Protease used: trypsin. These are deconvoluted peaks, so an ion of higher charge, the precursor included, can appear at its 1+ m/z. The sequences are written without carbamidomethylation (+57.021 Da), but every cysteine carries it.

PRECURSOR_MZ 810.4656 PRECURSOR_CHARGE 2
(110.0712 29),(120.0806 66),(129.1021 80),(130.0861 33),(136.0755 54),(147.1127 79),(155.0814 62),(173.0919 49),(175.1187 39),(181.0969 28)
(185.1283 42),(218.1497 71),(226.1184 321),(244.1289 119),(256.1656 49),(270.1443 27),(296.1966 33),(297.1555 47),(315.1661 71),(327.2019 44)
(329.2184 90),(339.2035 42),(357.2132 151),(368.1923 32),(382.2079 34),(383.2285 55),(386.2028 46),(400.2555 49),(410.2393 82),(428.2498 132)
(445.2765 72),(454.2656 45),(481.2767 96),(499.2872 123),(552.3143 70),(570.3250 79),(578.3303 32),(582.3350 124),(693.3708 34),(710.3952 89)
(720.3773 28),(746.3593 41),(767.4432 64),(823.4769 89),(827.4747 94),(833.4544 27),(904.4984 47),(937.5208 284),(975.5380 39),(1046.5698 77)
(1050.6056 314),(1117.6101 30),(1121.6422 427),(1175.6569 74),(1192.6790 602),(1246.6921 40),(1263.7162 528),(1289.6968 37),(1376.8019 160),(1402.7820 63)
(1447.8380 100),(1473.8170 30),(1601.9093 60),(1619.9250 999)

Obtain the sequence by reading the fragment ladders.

A neutral mass of 1618.917 Da follows from the precursor at m/z 810.4656 with charge 2+.

The y series is read from the C-terminus and starts from water plus a proton (19.018):
y1 147.1127: +128.0949 = K
y2 218.1497: +71.0370 = A
y4 445.2765: +227.1268 = a mass that would fit A + R, or L/I + N, or Q + V
y5 582.3350: +137.0585 = H
y6 710.3952: +128.0602 = Q
y7 823.4769: +113.0817 = L/I
y8 937.5208: +114.0439 = N
y9 1050.6056: +113.0848 = L/I
y10 1121.6422: +71.0366 = A
y11 1192.6790: +71.0368 = A
y12 1263.7162: +71.0372 = A
y13 1376.8019: +113.0857 = L/I
y14 1447.8380: +71.0361 = A
Mass difference, last y ion to MH+: 172.09 = a mass that would fit A + T

b ladder as read from the N-terminus, with a proton (1.007) as the base:
b2 173.0919: +172.0846 = a mass that would fit A + T
b3 244.1289: +71.0370 = A
b4 357.2132: +113.0843 = L/I
b5 428.2498: +71.0366 = A
b6 499.2872: +71.0374 = A
b7 570.3250: +71.0378 = A
b(n) 1175.6569: +605.3319 = a gap (residues unknown)
b(n) 1289.6968: +114.0399 = N
b(n) 1402.7820: +113.0852 = L/I
b(n) 1473.8170: +71.0350 = A
From the end of the b ladder to the whole peptide (MH+, less water): 128.10 = K

These singly charged ions give only part of the sequence: (172.0846 Da)ALAAALNLQHNLAK. L is written for L/I.

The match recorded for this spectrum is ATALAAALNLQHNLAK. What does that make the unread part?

172.0846 Da is AT, whose residues add up to 172.085.
The whole peptide comes to 1618.915 Da, against 1618.917 measured.

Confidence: 99%
Peak labels:
ion	m/z
H immonium	110.07
y1-H2O	129.10
y1-NH3	130.09
y1	147.11
b2-H2O	155.08
b2	173.09
int(AL)	185.13
y2	218.15
b3-H2O	226.12
b3	244.13
int(ALA)	256.17
int(ALAA)	327.20
a4	329.22
b4-H2O	339.20
b4	357.21
a5	400.26
b5-H2O	410.24
b5	428.25
y4	445.28
b6-H2O	481.28
b6	499.29
b7-H2O	552.31
b7	570.33
y5	582.34
y6-NH3	693.37
y6	710.40
y7	823.48
y8	937.52
y9	1050.61
y10	1121.64
b12	1175.66
y11	1192.68
y12-NH3	1246.69
y12	1263.72
b13	1289.70
y13	1376.80
b14	1402.78
y14	1447.84
b15	1473.82
parent	1619.93